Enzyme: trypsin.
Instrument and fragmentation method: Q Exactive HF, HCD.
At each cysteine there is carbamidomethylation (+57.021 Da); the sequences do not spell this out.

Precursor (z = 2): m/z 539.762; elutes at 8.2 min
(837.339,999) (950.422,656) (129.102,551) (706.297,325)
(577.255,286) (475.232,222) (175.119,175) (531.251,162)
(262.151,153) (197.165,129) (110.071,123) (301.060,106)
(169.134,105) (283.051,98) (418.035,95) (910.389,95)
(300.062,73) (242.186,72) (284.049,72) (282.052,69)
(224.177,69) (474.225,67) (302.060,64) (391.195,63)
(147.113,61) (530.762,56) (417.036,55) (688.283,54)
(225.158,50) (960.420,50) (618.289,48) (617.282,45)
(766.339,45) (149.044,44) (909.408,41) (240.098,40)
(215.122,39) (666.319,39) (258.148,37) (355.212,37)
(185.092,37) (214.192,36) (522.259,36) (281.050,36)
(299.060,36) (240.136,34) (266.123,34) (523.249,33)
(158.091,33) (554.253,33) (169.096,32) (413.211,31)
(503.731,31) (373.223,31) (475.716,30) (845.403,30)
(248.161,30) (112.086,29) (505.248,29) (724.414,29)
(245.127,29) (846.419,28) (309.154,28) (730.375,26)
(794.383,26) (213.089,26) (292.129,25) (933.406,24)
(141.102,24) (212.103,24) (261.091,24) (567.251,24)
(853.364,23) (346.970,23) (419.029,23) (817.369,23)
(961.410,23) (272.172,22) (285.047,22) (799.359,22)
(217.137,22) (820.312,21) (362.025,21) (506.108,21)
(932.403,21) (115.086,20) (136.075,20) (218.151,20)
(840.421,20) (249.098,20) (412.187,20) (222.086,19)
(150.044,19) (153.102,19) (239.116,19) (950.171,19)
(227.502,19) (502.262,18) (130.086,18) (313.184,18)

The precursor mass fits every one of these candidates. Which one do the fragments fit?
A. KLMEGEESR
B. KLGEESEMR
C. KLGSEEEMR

Option A, KLMEGEESR. Matching b and y ions: 12 for A, 5 for B and 6 for C.

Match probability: 99%
Labelled peaks: imm. R-NH3 (112.09), y1-NH3 (158.09), y1 (175.12), a2 (214.19), b2-H2O (224.18), b2-NH3 (225.16), b2 (242.19), y2-NH3 (245.13), ME internal (261.09), y2 (262.15), b3-H2O (355.21), b3 (373.22), y3 (391.20), y8 2+ (475.72), b4 (502.26), precursor-H2O 2+ (530.76), precursor-NH3 2+ (531.25), y5 (577.26), y6-H2O (688.28), y6 (706.30), b7-H2O (799.36), b7 (817.37), y7-NH3 (820.31), y7 (837.34), y8-H2O (932.40), y8-NH3 (933.41), y8 (950.42)